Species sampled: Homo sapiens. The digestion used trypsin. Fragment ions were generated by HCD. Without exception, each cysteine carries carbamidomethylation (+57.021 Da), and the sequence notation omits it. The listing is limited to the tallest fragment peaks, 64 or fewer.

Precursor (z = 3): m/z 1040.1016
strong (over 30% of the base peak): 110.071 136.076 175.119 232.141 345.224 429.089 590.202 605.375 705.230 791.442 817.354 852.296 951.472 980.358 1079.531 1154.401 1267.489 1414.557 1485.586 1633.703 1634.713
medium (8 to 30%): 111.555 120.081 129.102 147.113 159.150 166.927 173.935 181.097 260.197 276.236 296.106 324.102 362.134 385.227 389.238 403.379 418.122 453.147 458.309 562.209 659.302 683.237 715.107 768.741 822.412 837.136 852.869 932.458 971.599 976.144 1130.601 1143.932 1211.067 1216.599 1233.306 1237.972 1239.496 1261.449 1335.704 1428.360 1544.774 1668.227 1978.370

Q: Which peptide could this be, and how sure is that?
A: [Carbamyl]-YCEHDFQMLFAPCCHQCGEFIIGR
P(correct): 0.99
Alternative assignments: none close

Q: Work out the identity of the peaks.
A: 110.071 (Imm-H) | 120.081 (Imm-F) | 136.076 (Imm-Y) | 175.119 (y1) | 232.141 (y2) | 345.224 (y3) | 418.122 (internal PCC) | 458.309 (y4) | 605.375 (y5) | 683.237 (internal PCCHQ) | 791.442 (y7) | 817.354 (y13^2) | 852.869 (y14^2) | 951.472 (y8) | 1079.531 (y9) | 1154.401 (b8) | 1216.599 (y10) | 1239.496 (a9) | 1267.489 (b9) | 1414.557 (b10) | 1485.586 (b11) | 1633.703 (y13) | 1634.713 (y13+i)

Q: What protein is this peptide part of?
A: LIM and senescent cell antigen-like-containing domain protein 1 (LIMS1, P48059), residues 58 to 81.

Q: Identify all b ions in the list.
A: b8, b9, b10 and b11.